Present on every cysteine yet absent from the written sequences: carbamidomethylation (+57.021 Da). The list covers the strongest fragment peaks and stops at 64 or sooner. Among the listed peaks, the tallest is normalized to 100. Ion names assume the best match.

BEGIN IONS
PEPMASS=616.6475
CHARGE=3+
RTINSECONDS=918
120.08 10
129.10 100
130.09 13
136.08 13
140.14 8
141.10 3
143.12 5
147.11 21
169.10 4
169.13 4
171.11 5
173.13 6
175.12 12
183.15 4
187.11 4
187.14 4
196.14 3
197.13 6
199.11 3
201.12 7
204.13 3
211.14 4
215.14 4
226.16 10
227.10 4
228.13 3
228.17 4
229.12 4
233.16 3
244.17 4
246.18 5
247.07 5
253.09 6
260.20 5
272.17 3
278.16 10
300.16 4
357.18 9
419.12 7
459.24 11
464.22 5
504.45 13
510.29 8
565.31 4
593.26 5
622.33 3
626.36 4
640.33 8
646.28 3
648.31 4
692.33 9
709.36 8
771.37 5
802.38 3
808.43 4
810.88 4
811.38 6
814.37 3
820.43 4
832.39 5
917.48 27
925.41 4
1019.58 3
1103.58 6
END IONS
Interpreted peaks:
y(1)-H2O: 129.10
y(1)-NH3: 130.09
y(1): 147.11
b(2)-NH3: 211.14
b(2): 228.17
y(2): 278.16
int(GDMD): 419.12
y(8)++: 459.24
y(4): 464.22
y(5): 593.26
int(PKVEGE): 640.33
b(6): 646.28
y(6): 692.33
y(15)++: 810.88
y(15)++ iso1: 811.38
b(8)-H2O: 814.37
y(7): 820.43
b(8): 832.39
y(8): 917.48
y(10): 1103.58
Proposed peptide: VKGDMDVSVPKVEGEMK (firm, 99%)
Modified residues: none; Formula: C78H134N20O27S2; Mass error: +2.1 ppm; Explained intensity: 52%; Bonds covered: 11 of 16; Source protein: Neuroblast differentiation-associated protein AHNAK (AHNAK, Q09666); Residues the ladder does not order: V1-K2, G3-D6, G14-E15
Probably co-isolated: DHPALNYNIVSGPPSHK (3+), giving b(2) 253.09, y(5) 565.31, y(6) 622.33, b(6) 648.31, y(7) 709.36, y(8) 808.43, b(8) 925.41

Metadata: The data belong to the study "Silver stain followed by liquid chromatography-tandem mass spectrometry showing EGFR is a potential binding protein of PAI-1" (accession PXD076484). Species of origin: Homo sapiens. Experimental condition: strain: Panc-1; material: pancreatic ductal adenocarcinoma cells; treatment: pull-down with bait Flag-PAI-1; extract: anti-Flag immunoprecipitate. Digest: trypsin. Measured on Q Exactive Plus (HCD).